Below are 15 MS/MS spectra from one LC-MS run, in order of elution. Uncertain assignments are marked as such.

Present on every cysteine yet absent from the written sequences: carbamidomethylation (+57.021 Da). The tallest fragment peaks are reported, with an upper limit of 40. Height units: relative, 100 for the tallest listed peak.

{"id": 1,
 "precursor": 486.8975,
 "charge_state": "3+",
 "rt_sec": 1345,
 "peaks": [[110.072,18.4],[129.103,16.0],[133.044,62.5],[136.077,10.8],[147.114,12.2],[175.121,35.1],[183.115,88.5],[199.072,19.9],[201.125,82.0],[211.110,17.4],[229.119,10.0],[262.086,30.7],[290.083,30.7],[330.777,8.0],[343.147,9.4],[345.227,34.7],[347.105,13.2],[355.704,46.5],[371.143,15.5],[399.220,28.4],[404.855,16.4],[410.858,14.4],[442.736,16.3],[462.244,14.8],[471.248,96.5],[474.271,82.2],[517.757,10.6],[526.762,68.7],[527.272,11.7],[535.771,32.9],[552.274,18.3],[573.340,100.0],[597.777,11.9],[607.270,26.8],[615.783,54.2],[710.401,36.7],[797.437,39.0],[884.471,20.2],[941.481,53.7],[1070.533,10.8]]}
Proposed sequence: EVCEGSSHVEAVR
Assignment confidence: high
Not ruled out: -
Fragment annotation: imm H 110.072, imm C(cam) 133.044, y1 175.121, a2 201.125, b2-H2O 211.110, b2 229.119, int. CE-CO 262.086, int. CE 290.083, y3 345.227, int. CEG 347.105, y6++ 355.704, b3-H2O 371.143, y7++ 399.220, y11+++ 410.858, y8++ 442.736, y9-H2O++ 462.244, y9++ 471.248, y4 474.271, y10-H2O++ 526.762, y10++ 535.771, y5 573.340, y11-NH3++ 607.270, y11++ 615.783, y6 710.401, y7 797.437, y8 884.471, y9 941.481, y10 1070.533

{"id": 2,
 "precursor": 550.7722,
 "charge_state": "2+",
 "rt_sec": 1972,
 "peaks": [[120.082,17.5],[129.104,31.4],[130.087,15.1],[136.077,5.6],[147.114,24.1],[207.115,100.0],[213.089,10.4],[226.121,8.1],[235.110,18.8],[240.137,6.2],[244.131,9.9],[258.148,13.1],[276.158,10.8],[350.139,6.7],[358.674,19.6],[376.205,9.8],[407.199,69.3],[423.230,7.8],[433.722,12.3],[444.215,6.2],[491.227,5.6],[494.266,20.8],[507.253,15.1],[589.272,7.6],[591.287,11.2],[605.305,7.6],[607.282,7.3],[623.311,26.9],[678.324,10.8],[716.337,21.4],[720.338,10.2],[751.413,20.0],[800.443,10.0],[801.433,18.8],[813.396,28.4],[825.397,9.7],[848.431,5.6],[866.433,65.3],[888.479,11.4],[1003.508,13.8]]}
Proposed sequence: SFDKEAFEK
Assignment confidence: high
Not ruled out: -
Fragment annotation: imm F 120.082, y1-H2O 129.104, y1-NH3 130.087, y1 147.114, a2 207.115, b2 235.110, int. DK 244.131, y2-H2O 258.148, y2 276.158, b3 350.139, y6++ 376.205, y3 423.230, y7++ 433.722, int. DKEA 444.215, y4 494.266, y8++ 507.253, b5-H2O 589.272, y5-H2O 605.305, b5 607.282, y5 623.311, b6 678.324, y6 751.413, b7 825.397, y7-H2O 848.431, y7 866.433

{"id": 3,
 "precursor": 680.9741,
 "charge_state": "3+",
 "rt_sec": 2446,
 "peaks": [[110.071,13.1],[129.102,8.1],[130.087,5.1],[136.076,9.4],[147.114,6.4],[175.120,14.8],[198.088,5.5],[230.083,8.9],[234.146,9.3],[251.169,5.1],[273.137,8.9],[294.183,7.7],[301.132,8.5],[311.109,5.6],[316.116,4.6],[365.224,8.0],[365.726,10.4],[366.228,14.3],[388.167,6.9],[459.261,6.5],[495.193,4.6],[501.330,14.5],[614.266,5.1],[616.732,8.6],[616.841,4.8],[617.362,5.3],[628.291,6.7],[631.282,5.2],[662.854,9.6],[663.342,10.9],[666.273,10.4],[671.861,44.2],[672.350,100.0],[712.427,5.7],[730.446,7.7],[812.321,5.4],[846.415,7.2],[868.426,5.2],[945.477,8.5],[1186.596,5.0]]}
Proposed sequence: HYYNCHNNEVYEAISK
Assignment confidence: fairly high
Not ruled out: -
Fragment annotation: imm H 110.071, y1-H2O 129.102, y1-NH3 130.087, imm Y 136.076, y1 147.114, y2 234.146, a2 273.137, b2 301.132, b7++ 495.193, b9++ 616.732, b10++ 666.273, b12++ 812.321

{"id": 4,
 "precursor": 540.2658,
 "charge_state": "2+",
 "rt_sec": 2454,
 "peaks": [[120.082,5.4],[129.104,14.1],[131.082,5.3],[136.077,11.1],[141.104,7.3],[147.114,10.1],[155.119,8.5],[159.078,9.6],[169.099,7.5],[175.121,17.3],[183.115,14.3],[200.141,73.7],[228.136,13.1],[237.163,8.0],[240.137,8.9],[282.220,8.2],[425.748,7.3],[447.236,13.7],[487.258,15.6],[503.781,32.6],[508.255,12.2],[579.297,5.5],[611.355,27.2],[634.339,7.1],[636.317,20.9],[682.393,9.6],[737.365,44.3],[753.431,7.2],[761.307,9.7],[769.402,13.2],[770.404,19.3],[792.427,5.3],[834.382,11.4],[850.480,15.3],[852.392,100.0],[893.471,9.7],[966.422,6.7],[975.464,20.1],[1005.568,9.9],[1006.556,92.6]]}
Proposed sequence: NIDTGAGFER
Assignment confidence: high
Not ruled out: -
Fragment annotation: imm F 120.082, int. TG-CO 131.082, int. TG 159.078, y1 175.121, a2 200.141, b2 228.136, y4 508.255, y5 579.297, y6 636.317, y7 737.365, y8-H2O 834.382, y8 852.392

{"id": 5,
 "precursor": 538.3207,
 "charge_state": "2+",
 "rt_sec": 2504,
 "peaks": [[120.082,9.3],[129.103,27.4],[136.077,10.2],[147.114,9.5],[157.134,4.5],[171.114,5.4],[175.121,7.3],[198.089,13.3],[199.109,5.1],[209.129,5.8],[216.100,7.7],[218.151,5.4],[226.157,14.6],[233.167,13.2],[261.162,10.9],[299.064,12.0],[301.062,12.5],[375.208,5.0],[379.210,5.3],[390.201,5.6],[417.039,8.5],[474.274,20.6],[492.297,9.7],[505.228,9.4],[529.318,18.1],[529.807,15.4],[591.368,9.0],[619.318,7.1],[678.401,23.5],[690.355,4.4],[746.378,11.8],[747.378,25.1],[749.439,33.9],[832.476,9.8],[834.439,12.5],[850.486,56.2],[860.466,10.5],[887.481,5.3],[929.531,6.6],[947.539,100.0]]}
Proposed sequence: KPTASVIFGR
Assignment confidence: high
Not ruled out: -
Fragment annotation: imm F 120.082, int. PT-CO 171.114, y1 175.121, int. PT 199.109, b2-NH3 209.129, b2 226.157, int. IF-CO 233.167, int. IF 261.162, y3 379.210, y9++ 474.274, y4 492.297, precursor-H2O++ 529.318, precursor-NH3++ 529.807, y5 591.368, y6 678.401, y7 749.439, y8-H2O 832.476, y8 850.486, y9-H2O 929.531, y9 947.539

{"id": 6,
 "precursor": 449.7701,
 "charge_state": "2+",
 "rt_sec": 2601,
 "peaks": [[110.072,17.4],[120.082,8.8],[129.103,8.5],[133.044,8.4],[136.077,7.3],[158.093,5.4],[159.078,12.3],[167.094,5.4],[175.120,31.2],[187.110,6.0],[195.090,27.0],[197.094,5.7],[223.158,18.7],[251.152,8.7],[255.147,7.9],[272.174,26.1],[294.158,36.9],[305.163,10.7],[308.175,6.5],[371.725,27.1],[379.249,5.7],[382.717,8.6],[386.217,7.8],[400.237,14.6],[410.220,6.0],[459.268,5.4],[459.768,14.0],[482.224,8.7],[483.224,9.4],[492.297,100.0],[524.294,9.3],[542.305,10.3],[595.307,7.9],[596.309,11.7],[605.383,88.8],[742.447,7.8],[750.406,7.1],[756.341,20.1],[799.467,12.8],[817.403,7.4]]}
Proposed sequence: VGHIGIFR
Assignment confidence: high
Not ruled out: -
Fragment annotation: imm H 110.072, imm F 120.082, a2 129.103, y1-NH3 158.093, int. GH-CO 167.094, y1 175.120, int. GH 195.090, int. HI-CO 223.158, int. HI 251.152, b3 294.158, y2-NH3 305.163, int. GHI 308.175, y6++ 371.725, y7++ 400.237, y4 492.297, y5 605.383, y6 742.447, y7 799.467

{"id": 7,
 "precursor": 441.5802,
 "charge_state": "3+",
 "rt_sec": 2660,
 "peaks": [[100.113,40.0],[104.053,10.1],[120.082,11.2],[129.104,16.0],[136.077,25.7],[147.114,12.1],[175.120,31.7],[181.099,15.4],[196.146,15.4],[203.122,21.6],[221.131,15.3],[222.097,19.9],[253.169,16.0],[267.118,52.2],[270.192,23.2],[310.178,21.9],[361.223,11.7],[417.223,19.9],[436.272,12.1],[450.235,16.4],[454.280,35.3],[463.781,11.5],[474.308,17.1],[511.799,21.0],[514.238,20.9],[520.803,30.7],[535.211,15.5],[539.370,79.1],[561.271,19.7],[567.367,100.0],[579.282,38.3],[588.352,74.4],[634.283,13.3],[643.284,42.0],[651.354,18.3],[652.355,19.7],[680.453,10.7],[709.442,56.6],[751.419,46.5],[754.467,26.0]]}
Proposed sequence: IRPSLIEGM[Oxidation]YK
Assignment confidence: high
Not ruled out: -
Fragment annotation: imm M 104.053, y1-H2O 129.104, imm Y 136.077, y1 147.114, b3-H2O++ 175.120, b2-NH3 253.169, b2 270.192, y2 310.178, b4-H2O 436.272, y4-CH4SO 450.235, b4 454.280, y4 514.238, a5 539.370, b5 567.367, y5-CH4SO 579.282, y5 643.284, b6 680.453

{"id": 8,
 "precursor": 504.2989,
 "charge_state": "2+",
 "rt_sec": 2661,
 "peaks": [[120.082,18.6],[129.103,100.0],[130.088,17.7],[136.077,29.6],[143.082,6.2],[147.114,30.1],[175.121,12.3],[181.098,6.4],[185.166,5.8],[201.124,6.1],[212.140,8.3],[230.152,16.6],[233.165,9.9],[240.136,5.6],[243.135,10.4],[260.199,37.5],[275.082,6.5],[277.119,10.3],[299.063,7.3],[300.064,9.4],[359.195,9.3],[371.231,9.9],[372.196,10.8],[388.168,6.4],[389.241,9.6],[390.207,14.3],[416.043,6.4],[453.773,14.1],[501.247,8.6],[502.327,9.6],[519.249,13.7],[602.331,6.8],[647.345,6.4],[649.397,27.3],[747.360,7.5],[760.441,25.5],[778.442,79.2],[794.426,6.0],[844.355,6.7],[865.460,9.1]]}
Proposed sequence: TKEFLELK
Assignment confidence: high
Not ruled out: -
Fragment annotation: imm F 120.082, y1-H2O 129.103, y1-NH3 130.088, y1 147.114, b2-H2O 212.140, b2 230.152, int. LE 243.135, y2 260.199, int. EF 277.119, b3 359.195, y3-H2O 371.231, int. EFL-H2O 372.196, y3 389.241, int. EFL 390.207, y7++ 453.773, y4 502.327, int. EFLE 519.249, y5 649.397, y6 778.442

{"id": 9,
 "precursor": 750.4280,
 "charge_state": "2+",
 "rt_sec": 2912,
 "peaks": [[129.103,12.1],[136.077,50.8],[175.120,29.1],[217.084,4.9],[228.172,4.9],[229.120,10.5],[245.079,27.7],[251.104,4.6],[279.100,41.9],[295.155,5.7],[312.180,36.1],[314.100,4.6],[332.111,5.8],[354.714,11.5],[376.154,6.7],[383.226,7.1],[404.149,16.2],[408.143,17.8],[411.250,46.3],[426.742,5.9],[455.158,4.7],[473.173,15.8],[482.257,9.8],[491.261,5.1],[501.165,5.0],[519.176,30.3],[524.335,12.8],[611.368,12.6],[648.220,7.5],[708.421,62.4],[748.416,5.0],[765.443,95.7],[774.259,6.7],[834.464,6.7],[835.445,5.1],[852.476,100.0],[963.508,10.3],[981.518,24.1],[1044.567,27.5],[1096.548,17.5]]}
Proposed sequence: EVVKPGILSSEVDK
Assignment confidence: low
Not ruled out: -
Fragment annotation: y1-H2O 129.103, b2 229.120, y10 1044.567

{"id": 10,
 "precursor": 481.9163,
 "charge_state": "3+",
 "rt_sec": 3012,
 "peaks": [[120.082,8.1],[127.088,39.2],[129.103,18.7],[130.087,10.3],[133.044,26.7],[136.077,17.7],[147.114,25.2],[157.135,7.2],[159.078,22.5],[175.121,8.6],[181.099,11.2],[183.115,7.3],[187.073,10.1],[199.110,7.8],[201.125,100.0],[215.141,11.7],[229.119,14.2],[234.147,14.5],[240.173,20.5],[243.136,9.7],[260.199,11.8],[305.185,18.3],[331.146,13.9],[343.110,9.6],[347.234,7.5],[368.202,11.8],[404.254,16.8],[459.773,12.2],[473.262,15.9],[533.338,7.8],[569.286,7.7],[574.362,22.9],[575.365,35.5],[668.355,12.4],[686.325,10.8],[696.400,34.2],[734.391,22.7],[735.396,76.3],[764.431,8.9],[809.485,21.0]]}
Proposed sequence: DALEYAIVNHNGK
Assignment confidence: fairly high
Not ruled out: -
Fragment annotation: y1-H2O 129.103, y1-NH3 130.087, imm Y 136.077, y1 147.114, a2 159.078, b2 187.073, y5 569.286, y6 668.355

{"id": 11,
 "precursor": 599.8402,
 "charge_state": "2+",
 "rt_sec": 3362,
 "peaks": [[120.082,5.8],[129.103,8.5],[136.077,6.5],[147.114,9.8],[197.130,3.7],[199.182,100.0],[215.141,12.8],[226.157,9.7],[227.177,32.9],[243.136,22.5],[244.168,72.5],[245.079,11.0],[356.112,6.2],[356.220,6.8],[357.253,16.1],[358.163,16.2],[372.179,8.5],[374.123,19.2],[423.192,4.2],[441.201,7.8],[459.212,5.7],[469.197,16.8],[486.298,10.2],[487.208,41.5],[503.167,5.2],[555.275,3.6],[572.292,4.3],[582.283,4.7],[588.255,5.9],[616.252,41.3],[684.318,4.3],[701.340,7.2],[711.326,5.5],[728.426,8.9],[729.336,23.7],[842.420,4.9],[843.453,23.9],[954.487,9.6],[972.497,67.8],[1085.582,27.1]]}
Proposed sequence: ILEDEIEIPK
Assignment confidence: high
Not ruled out: -
Fragment annotation: y1-H2O 129.103, y1 147.114, a2 199.182, int. LE-CO 215.141, y2-H2O 226.157, b2 227.177, int. LE 243.136, y2 244.168, int. ED 245.079, int. EDE-H2O 356.112, b3 356.220, y3 357.253, int. LED 358.163, int. EIE 372.179, int. EDE 374.123, y4 486.298, int. LEDE 487.208, b5-H2O 582.283, y6 728.426, b7 842.420, y7 843.453, y8-H2O 954.487, y8 972.497, y9 1085.582

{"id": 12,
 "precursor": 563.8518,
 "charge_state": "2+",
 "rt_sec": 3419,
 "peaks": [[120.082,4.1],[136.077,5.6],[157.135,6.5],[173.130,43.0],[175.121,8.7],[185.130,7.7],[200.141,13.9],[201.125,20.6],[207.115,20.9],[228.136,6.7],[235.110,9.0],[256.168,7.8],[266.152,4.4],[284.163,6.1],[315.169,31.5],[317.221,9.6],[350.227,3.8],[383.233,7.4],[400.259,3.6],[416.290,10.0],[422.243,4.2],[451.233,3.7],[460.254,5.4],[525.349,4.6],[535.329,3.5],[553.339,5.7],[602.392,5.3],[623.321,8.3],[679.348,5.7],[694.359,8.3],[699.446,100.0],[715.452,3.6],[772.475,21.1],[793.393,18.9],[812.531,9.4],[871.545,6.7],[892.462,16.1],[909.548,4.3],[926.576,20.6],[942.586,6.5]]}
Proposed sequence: SLNIPSVVGLK
Assignment confidence: high
Not ruled out: -
Fragment annotation: a2 173.130, int. LN-CO 200.141, b2 201.125, int. LN 228.136, int. VVG 256.168, int. PSV-H2O 266.152, int. PSV 284.163, b3 315.169, y3 317.221, y7++ 350.227, int. PSVV 383.233, y4 416.290, int. PSVVGL 553.339, y6 602.392, y7 699.446, y8 812.531, y9-NH3 909.548, y9 926.576

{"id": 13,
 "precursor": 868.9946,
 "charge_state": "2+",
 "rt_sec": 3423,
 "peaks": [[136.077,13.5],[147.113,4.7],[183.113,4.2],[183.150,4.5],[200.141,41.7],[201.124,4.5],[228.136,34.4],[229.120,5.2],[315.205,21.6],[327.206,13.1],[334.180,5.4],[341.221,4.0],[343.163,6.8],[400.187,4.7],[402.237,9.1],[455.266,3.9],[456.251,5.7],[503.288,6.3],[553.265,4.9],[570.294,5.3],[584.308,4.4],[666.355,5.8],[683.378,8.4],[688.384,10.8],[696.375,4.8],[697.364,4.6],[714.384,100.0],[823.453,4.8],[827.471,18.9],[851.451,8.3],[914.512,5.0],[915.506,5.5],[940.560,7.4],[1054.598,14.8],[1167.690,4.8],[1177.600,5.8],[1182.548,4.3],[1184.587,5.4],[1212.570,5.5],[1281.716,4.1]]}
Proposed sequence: NIVENLNLIPNTSPAK
Assignment confidence: fairly high
Not ruled out: -
Fragment annotation: y1 147.113, a2 200.141, y2-NH3 201.124, b2 228.136, int. VE 229.120, y3 315.205, b3 327.206, int. LNL 341.221, int. VEN 343.163, int. PNTS 400.187, y4 402.237, int. NLNL 455.266, b4 456.251, y5 503.288, b5-NH3 553.265, b5 570.294, b6-NH3 666.355, b6 683.378, y7-H2O 696.375, y7-NH3 697.364, y7 714.384, y8 827.471, y9 940.560, y10 1054.598, y11 1167.690, y12 1281.716

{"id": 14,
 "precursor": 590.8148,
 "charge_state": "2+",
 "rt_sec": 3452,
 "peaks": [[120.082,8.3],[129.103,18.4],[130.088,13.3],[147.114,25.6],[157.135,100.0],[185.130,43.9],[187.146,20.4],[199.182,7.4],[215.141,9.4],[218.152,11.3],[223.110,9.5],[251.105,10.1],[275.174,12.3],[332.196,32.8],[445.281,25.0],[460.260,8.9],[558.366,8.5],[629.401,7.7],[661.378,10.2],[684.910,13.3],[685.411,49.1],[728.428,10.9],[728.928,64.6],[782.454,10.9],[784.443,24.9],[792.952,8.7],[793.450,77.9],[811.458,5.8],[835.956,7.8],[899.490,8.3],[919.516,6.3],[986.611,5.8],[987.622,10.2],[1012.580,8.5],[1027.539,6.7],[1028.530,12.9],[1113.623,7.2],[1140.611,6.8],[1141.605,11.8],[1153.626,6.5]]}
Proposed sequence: NFHFIDFLK
Assignment confidence: fairly high
Not ruled out: -
Fragment annotation: imm F 120.082, y1-H2O 129.103, y1-NH3 130.088, y1 147.114, y7++ 460.260, y6 782.454, y7 919.516

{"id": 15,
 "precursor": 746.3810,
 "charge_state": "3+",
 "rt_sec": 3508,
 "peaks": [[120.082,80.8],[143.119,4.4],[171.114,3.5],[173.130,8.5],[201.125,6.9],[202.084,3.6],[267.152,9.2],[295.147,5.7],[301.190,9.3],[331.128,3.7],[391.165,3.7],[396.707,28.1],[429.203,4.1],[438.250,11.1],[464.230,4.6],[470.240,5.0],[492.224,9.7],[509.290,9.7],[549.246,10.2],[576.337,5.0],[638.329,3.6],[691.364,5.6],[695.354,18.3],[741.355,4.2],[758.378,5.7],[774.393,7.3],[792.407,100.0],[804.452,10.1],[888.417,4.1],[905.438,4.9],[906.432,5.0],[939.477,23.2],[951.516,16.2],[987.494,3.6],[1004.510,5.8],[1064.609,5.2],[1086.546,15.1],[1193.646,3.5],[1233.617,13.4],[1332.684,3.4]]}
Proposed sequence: LSLNSNEFVFFFPGEAHGPK
Assignment confidence: high
Not ruled out: -
Fragment annotation: imm F 120.082, a2 173.130, b2 201.125, int. NS 202.084, int. FF-CO 267.152, int. FF 295.147, y3 301.190, int. SNE 331.128, int. NEF 391.165, y8++ 396.707, y4 438.250, y9++ 470.240, int. PGEAH 492.224, y5 509.290, int. PGEAHG 549.246, y6 638.329, y7 695.354, b7-NH3 741.355, b7 758.378, y8-H2O 774.393, y8 792.407, b8-NH3 888.417, b8 905.438, y9 939.477, b9-NH3 987.494, b9 1004.510, y10 1086.546, y11 1233.617, y12 1332.684

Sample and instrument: Digest: trypsin. Acquired on Orbitrap Fusion Lumos with HCD.